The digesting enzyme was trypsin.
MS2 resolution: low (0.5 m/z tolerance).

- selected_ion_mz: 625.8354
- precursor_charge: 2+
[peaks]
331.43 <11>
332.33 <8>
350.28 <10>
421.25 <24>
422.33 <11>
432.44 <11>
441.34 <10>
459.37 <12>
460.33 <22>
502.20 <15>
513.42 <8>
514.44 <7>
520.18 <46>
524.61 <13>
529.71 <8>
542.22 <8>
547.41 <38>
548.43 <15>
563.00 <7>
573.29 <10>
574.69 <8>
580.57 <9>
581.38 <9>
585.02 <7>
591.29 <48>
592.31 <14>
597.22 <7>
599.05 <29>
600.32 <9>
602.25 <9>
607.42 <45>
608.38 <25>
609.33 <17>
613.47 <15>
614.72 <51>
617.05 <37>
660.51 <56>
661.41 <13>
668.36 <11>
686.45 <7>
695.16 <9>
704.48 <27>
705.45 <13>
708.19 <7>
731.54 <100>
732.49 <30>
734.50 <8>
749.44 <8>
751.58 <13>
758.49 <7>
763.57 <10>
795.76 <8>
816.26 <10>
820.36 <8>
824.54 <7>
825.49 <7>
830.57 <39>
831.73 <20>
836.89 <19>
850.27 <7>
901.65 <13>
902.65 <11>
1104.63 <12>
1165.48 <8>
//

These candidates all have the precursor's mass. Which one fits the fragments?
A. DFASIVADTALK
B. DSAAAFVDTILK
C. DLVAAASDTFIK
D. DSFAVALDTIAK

D, DSFAVALDTIAK. The b and y ions that match come to 8 for A, 3 for B, 1 for C and 14 for D.

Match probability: 99%
Interpreted peaks: 331.43 [y3], 350.28 [b3], 421.25 [b4], 432.44 [y4], 520.18 [b5], 547.41 [y5], 548.43 [y5 M+1], 573.29 [b6-H2O], 591.29 [b6], 592.31 [b6 M+1], 617.05 [parent-H2O++], 660.51 [y6], 661.41 [y6 M+1], 686.45 [b7-H2O], 704.48 [b7], 705.45 [b7 M+1], 731.54 [y7], 732.49 [y7 M+1], 830.57 [y8], 831.73 [y8 M+1], 901.65 [y9], 1104.63 [b11]